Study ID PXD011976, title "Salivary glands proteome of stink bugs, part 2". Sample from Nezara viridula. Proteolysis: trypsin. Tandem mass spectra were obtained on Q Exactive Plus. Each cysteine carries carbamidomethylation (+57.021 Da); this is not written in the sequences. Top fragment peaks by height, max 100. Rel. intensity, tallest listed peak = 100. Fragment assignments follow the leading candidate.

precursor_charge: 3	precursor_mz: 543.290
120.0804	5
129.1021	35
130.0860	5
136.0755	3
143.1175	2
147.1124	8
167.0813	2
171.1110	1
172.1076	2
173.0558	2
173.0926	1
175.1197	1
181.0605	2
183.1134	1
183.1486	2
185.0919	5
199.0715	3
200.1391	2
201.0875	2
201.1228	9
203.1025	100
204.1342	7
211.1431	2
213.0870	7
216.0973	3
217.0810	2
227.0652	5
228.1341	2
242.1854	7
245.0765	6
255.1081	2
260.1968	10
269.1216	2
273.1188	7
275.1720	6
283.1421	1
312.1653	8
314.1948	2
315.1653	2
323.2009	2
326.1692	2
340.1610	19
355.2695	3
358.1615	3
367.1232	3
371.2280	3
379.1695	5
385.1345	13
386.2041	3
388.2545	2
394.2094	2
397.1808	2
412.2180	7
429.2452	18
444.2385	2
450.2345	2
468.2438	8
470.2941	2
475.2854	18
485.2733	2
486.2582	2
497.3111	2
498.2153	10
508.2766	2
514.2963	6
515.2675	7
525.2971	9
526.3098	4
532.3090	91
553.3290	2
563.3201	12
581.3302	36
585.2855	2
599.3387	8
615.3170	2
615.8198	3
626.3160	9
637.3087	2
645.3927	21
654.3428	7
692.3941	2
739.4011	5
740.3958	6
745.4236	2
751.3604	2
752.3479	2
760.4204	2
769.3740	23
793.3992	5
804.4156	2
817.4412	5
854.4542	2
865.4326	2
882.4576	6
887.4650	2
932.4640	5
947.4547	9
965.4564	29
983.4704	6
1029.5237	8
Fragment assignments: 147.11 [y1], 260.20 [y2], 388.25 [y3], 475.29 [y4], 532.31 [y5], 645.39 [y6], 323.20 [y6++], 760.42 [y7], 817.44 [y8], 932.46 [y9], 1029.52 [y10], 515.27 [y10++], 692.39 [y13++], 245.08 [b2], 358.16 [b3], 486.26 [b4], 599.34 [b5], 983.47 [b9], 129.10 [y1-H2O], 130.09 [y1-NH3], 242.19 [y2-H2O], 371.23 [y3-NH3], 514.30 [y5-H2O], 314.19 [y6-H2O++], 227.07 [b2-H2O], 468.24 [b4-H2O], 581.33 [b5-H2O], 793.40 [b7-H2O], 965.46 [b9-H2O], 217.08 [a2], 143.12 [internal LG-CO], 171.11 [internal LG], 173.06 [internal DG], 183.15 [internal LP-CO], 185.09 [internal PD-CO], 211.14 [internal LP], 213.09 [internal PD], 216.10 [internal SQ], 255.11 [internal GSQ-H2O], 273.12 [internal GSQ], 326.17 [internal LPD], 355.27 [internal LKL], 385.13 [internal PDGD], 386.20 [internal LGSQ], 470.29 [internal DLKL]
Rank 1: EDLKLPDGDLGSQLK
Certainty: near certain
Elemental formula: C70H118N18O26
Calculated monoisotopic mass: 1626.8465 Da
Matched intensity: 54%
Bond coverage: 13 of 14
Protein: Eukaryotic translation initiation factor 5A (NEZAVI_LOCUS14339, A0A9P0HP65)
Protein positions: 141-155
Species: Nezara viridula
Residues whose order the peaks leave open: E1-D2